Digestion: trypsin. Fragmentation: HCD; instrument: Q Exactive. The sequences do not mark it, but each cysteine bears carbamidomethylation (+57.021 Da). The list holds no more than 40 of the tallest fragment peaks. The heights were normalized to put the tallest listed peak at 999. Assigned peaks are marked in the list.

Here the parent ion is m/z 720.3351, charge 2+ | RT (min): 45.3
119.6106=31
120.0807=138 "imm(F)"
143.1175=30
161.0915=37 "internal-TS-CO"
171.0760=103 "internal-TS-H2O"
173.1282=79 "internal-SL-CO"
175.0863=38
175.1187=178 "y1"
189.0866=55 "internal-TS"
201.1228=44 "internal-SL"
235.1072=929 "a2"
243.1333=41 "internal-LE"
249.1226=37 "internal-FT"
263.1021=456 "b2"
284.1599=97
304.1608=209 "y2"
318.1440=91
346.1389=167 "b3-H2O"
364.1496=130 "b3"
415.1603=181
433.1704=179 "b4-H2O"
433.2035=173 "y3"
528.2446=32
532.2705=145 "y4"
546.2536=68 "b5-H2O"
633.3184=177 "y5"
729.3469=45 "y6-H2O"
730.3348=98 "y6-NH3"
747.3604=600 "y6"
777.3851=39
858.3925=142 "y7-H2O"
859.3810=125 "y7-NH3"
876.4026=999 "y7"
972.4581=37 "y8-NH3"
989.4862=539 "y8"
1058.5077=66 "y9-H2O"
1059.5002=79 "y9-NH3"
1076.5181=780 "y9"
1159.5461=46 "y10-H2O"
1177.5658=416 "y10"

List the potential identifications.
DFTSLENTVEER
Confidence: secure
Runners-up: none close

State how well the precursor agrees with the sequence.
The m/z should be 720.3361 in theory, so the error is -1.4 ppm.

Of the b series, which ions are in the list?
b2 and b3.

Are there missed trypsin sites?
No site was missed.